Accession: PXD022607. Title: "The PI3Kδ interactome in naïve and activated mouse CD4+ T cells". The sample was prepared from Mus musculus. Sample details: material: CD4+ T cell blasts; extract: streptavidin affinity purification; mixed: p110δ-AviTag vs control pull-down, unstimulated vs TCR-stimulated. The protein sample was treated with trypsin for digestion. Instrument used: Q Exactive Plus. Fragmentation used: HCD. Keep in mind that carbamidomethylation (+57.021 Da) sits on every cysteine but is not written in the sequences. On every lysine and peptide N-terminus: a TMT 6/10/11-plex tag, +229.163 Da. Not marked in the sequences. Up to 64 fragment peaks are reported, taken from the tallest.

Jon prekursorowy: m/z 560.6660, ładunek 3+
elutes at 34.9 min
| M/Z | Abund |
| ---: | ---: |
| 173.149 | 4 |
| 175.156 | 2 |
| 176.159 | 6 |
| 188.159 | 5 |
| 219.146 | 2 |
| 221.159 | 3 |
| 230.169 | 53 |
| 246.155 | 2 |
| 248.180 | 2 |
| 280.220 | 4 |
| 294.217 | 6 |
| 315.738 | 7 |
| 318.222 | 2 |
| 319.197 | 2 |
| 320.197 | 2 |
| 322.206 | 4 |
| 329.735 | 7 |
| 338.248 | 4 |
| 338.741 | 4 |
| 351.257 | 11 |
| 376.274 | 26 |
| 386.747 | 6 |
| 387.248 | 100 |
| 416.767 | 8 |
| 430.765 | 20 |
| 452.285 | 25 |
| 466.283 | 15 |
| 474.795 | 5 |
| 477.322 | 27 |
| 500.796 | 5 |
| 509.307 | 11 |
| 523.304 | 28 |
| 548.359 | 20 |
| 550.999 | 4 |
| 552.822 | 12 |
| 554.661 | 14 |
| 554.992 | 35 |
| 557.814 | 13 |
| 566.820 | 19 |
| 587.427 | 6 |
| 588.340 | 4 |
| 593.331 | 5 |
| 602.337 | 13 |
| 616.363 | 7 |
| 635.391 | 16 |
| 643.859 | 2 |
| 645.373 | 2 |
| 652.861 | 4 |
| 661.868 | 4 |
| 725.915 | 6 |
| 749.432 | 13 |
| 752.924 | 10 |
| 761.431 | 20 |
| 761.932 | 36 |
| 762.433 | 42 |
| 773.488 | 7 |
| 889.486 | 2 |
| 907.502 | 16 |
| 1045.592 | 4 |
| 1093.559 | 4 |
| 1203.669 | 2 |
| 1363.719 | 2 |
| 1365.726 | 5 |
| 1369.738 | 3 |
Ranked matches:
- KADSANSATK [99%]
Modifications: only the fixed ones | Bond coverage: 9 of 9 | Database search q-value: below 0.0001 | Protein match: FYN-binding protein 1 (Fyb1, O35601) | Organism: Mus musculus
Ion assignments: 230.169 [cleaved tag] | 294.217 [b1^2] | 329.735 [b2^2] | 376.274 [y1] | 387.248 [b3^2] | 430.765 [b4^2] | 466.283 [b5^2] | 477.322 [y2] | 523.304 [b6^2] | 548.359 [y3] | 554.661 [parent-18^3] | 554.992 [parent-17^3] | 557.814 [b7-18^2] | 566.820 [b7^2] | 587.427 [b1] | 593.331 [b8-18^2] | 602.337 [b8^2] | 635.391 [y4] | 643.859 [b9-18^2] | 652.861 [b9^2] | 749.432 [y5] | 773.488 [b3] | 889.486 [y7-18] | 907.502 [y7] | 1045.592 [b6] | 1093.559 [y9] | 1203.669 [b8]